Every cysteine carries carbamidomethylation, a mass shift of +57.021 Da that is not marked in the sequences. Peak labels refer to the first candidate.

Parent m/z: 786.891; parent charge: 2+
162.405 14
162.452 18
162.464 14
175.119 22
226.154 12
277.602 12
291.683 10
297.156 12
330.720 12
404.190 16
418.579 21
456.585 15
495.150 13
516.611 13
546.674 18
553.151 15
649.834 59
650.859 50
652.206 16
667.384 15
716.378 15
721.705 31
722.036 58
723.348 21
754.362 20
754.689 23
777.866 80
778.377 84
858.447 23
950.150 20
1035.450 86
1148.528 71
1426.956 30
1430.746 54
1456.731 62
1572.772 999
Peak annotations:
175.12,y1
226.15,b2
404.19,y4
778.38,precursor-NH3²⁺
1035.45,y11
1148.53,y12
1572.77,precursor
Peptide: KPAQISGPGGFEGGDR [0.90]
Modifications: none | Chemical formula: C67H105N21O23 | Share of listed intensity explained: 63% | Bond coverage: 5 of 15 | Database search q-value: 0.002 | From protein: Nectin 1b (nectin1b, A0A6P6RDM8) | Location: 425-440 | Measured neutral mass: 1571.767 Da | Order not shown by the fragments: K1-P2, A3-Q4, S6-E12, G13-D15

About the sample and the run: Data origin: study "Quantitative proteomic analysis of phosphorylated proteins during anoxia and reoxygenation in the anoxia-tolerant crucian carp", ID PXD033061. Sample organism: Carassius carassius. Conditions of this sample: material: brain; extract: phosphopeptides (TiO2 enrichment). Digestion of the proteins employed trypsin. Mass spectrometer: Q Exactive.